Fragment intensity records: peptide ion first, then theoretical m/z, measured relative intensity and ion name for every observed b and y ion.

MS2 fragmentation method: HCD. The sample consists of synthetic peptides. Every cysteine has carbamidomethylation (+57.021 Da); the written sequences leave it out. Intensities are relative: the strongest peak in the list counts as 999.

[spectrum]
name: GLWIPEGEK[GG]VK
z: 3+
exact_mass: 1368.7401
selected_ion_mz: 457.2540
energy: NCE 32
mz,Relative,label
147.113,140,y1+
171.113,120,b2+
246.181,60,y2+
309.184,20,y4++
357.192,200,b3+
450.743,999,y7++
470.276,40,b4+
488.319,180,y3+
507.285,40,y8++
567.329,20,b5+
617.362,70,y4+
674.383,529,y5+
803.426,310,y6+
900.479,819,y7+
1013.563,20,y8+

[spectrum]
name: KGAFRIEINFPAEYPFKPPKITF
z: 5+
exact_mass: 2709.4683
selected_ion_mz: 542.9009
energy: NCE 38
mz,Relative,label
166.086,210,y1+
186.124,30,b2+
267.134,290,y2+
280.669,40,b5++
337.211,30,b6++
351.713,80,y6++
358.883,20,y9+++
380.218,20,y3+
401.732,480,b7++
458.274,320,b8++
508.313,20,y4+
512.282,20,y13+++
515.296,979,b9++
537.821,130,y9++
546.288,20,b14+++
560.330,30,b5+
588.830,280,b10++
605.366,140,y5+
619.353,60,y10++
637.356,30,b11++
672.875,40,b12++
702.419,999,y6+
719.392,20,y12++
737.396,20,b13++
767.919,30,y13++
802.457,200,b7+
830.513,110,y7+
915.541,80,b8+
977.582,40,y8+
1029.584,150,b9+
1074.635,170,y9+
1176.652,20,b10+
1237.698,30,y10+

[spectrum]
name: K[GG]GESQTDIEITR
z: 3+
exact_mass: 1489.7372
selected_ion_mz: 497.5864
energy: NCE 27
mz,Relative,label
175.119,100,y1+
195.129,10,y3++
259.650,10,y4++
276.167,140,y2+
300.167,20,b2+
316.192,100,y5++
322.654,40,b5++
373.177,50,b6++
389.251,460,y3+
424.230,30,y7++
429.209,120,b3+
430.691,110,b7++
487.233,20,b8++
516.241,90,b4+
518.293,999,y4+
551.754,10,b9++
631.377,480,y5+
644.300,270,b5+
745.348,60,b6+
746.404,330,y6+
847.452,170,y7+
860.374,370,b7+
973.458,40,b8+
1102.501,20,b9+